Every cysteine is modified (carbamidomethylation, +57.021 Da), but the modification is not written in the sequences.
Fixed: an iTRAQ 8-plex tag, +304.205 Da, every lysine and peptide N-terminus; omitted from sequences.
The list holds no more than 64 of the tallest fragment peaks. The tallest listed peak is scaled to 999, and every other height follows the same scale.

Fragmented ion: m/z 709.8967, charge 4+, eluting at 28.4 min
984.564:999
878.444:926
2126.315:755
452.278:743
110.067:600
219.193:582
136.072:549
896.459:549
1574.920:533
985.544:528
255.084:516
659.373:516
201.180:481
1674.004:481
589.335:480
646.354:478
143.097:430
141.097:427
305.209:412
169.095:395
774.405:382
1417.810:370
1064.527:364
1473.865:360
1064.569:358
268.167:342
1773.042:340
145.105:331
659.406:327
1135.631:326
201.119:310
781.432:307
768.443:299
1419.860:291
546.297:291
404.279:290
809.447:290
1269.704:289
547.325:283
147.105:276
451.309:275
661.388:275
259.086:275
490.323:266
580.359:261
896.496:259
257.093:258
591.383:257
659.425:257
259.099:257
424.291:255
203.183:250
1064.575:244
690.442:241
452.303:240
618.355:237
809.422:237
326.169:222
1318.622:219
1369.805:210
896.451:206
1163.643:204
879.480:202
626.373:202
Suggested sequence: FHGYSPAVVTGKPIDLGGSLGR, probability 99%
Modified residues: only the fixed ones | Formula: C115[13C]14H206N34[15N]2O35 | Precursor error: -9.9 ppm | Matched intensity: 38% | Backbone bonds with an ion: 13 of 21 | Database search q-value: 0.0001 | Measured neutral mass: 2835.558 Da | Residues whose order the peaks leave open: P6-A7, G11-K12, P13-I14, G17-R22
Identified fragments: 546.30 (y6); 659.37 (y7 +L); 774.41 (y8 +D); 984.56 (y10 +PI); 1473.87 (y12 +GK); 1574.92 (y13 +T); 1674.00 (y14 +V); 1773.04 (y15 +V); 452.28 (b1 +F); 589.34 (b2 +H); 646.35 (b3 +G); 809.42 (b4 +Y); 896.46 (b5 +S); 1064.53 (b7 +PA); 618.36 (b12³⁺); 878.44 (b5-H2O); 424.29 (a1); 781.43 (a4); 326.17 (int(PID)); 690.44 (int(VTGK))

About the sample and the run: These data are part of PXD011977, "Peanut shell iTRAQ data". The sample originates from Arachis hypogaea. Sample conditions: run type: fraction series; material: shell; extract: high-pH reversed-phase peptide fraction; itraq channels: mixed treatment conditions. The sample was digested using trypsin. Measurements were performed with TripleTOF 5600 as the instrument.